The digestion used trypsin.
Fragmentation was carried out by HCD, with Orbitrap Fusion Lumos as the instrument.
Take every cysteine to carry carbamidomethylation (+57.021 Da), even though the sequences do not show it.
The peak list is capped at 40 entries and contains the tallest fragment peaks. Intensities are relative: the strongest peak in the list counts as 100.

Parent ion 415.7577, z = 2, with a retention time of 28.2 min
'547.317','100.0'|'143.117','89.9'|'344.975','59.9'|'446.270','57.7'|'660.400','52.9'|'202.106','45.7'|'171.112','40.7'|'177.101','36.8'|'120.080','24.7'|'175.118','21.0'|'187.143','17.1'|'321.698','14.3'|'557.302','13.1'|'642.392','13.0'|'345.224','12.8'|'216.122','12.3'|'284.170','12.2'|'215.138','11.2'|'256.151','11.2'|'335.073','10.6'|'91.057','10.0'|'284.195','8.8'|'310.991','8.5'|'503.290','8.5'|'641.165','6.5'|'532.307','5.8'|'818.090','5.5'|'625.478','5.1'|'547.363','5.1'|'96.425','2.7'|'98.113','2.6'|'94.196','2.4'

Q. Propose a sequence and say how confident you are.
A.
1. GLLTTVAR - confident, 99%

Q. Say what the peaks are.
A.
a2+	143.117
b2+	171.112
y1+	175.118
int. LT-CO	187.143
int. LT	215.138
b3+	284.195
y6-H2O++	321.698
y3+	345.224
y4+	446.270
y5+	547.317
y6-H2O+	642.392
y6+	660.400

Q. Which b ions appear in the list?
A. b2 and b3.

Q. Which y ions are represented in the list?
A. y1, y3, y4, y5 and y6.